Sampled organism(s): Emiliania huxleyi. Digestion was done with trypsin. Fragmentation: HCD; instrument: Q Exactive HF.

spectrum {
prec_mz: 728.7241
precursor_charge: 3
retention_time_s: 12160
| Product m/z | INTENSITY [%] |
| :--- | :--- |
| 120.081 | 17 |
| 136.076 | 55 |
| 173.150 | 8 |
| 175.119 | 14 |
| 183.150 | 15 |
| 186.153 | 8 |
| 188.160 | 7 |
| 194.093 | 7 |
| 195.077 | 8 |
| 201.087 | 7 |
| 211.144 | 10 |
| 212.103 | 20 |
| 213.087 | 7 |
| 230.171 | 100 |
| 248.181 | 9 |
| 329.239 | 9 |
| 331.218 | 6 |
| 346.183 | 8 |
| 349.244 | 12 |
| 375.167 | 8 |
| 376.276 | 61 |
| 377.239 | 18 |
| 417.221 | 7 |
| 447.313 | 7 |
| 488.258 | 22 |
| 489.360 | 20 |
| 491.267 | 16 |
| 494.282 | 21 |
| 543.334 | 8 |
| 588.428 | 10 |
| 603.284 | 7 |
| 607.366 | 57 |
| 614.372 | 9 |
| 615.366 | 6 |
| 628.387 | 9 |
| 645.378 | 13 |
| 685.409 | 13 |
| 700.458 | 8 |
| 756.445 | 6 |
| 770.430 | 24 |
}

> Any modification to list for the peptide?
Yes. Present: a TMT 6/10/11-plex tag on the N-terminus.

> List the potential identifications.
(+229.16)-TYLYQTALGLDLDAAGNR [99%]

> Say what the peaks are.
y1	175.119
y3	346.183
y4	417.221
y5	488.258
y6	603.284
b1	331.218
b2	494.282
b3	607.366
b4	770.430
imm(Y)	136.076
whole tag	230.171